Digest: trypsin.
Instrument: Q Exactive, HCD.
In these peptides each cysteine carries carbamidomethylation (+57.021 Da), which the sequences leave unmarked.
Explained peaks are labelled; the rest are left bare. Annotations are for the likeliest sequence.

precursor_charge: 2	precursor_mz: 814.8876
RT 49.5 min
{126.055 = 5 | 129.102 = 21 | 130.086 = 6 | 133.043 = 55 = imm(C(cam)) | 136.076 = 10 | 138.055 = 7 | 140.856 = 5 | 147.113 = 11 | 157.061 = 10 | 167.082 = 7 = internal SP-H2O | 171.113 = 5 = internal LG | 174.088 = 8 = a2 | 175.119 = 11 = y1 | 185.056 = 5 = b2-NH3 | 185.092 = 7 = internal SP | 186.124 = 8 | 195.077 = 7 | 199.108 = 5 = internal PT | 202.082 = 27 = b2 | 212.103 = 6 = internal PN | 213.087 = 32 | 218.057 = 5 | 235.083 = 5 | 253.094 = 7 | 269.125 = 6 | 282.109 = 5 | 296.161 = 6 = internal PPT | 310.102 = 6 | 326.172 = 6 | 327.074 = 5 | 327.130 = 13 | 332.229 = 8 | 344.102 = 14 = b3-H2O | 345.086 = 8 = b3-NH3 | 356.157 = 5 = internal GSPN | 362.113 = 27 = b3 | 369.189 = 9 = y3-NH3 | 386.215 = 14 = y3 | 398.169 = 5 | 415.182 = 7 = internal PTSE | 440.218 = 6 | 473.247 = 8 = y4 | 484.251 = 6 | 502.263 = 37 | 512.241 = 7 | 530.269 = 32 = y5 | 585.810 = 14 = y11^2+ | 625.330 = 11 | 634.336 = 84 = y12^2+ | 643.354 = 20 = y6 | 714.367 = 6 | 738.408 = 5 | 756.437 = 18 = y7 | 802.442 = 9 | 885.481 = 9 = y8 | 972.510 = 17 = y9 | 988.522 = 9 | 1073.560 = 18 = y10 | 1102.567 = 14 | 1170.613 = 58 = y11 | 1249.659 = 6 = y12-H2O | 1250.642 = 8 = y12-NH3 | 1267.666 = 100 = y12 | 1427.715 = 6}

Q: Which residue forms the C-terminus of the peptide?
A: Arginine, i.e. R.

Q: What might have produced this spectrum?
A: NSCPPTSELLGSPNR, high, 99%
Probably mixed in: SNPDINWNNLEGKK [z=2] - 147.113 -> y1, 332.229 -> y3, 802.442 -> y7, 988.522 -> y8, 1102.567 -> y9